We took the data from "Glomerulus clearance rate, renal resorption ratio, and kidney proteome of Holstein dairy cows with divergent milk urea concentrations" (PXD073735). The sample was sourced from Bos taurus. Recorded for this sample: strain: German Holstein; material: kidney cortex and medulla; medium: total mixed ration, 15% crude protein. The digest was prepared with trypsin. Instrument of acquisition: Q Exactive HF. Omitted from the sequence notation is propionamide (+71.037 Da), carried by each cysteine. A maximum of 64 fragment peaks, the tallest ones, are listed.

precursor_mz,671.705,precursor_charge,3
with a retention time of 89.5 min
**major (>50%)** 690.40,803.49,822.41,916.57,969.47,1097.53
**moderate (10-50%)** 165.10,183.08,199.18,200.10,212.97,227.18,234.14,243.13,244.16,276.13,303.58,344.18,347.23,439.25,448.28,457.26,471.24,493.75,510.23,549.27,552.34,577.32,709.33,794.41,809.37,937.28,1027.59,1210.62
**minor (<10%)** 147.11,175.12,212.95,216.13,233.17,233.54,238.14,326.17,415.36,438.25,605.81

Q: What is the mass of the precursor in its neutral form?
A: Evaluating 3 × (m/z − 1.00728) gives 2012.093 Da.

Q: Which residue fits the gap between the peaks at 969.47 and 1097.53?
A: The observed gap, 128.06, agrees with the residue mass of glutamine (Q), 128.06.

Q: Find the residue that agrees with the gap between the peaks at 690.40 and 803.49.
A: The interval measures 113.09 and matches leucine or isoleucine (L/I), residue mass 113.08.

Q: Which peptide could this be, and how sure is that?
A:
#1 AQGSHLDIFQIILETISK	0.99

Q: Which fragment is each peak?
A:
ion	m/z
y1+	147.11
b2-NH3+	183.08
int. II-CO	199.18
b2+	200.10
y2-H2O+	216.13
int. II	227.18
y2+	234.14
int. LE	243.13
int. FQ	276.13
int. LET-H2O	326.17
int. LET	344.18
y3+	347.23
y4+	448.28
int. ILET	457.26
b10++	549.27
y5+	577.32
b11++	605.81
y6+	690.40
b7+	709.33
a8+	794.41
y7+	803.49
b8+	822.41
y8+	916.57
b9+	969.47
y9-NH3+	1027.59
b10+	1097.53
b11+	1210.62

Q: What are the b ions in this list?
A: b2, b7, b8, b9, b10 and b11.

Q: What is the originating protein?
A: Endoplasmic reticulum aminopeptidase 2 (ERAP2, A6QPT7), residues 917 to 934.

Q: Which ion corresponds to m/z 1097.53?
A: You are looking at b10+ at m/z 1097.53, which corresponds to the first 10 residues (AQGSHLDIFQ), charge 1+.